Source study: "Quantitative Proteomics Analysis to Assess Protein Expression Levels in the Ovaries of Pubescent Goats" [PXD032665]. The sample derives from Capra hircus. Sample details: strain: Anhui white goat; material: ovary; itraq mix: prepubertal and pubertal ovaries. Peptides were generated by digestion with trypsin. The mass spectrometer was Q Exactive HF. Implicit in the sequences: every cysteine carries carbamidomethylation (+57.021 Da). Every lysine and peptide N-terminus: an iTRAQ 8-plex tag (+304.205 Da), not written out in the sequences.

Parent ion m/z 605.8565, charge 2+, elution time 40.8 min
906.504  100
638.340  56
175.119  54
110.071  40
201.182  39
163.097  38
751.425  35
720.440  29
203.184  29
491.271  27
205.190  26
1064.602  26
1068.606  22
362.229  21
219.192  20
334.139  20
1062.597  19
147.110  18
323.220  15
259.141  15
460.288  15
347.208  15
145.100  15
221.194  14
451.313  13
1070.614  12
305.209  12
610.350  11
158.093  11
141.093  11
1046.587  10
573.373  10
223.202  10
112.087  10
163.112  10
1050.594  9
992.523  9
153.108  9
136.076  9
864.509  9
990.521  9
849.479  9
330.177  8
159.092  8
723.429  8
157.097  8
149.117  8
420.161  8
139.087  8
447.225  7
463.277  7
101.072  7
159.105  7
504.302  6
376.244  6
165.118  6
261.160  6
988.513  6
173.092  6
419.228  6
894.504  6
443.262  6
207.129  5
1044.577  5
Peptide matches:
  GEFILATR (confidence 0.99)
Precursor mass error: -3.3 ppm
Intensity explained: 35%
Observed mass: 1209.698 Da
Ions assigned: immonium R-NH3 at 112.087, y1-NH3 at 158.093, y1 at 175.119, y2-NH3 at 259.141, intact tag at 305.209, y3-NH3 at 330.177, y3 at 347.208, b1 at 362.229, y4-NH3 at 443.262, y4 at 460.288, a2 at 463.277, b2 at 491.271, y5 at 573.373, a3 at 610.350, b3 at 638.340, y6 at 720.440, a4 at 723.429, b4 at 751.425, y7 at 849.479, b5 at 864.509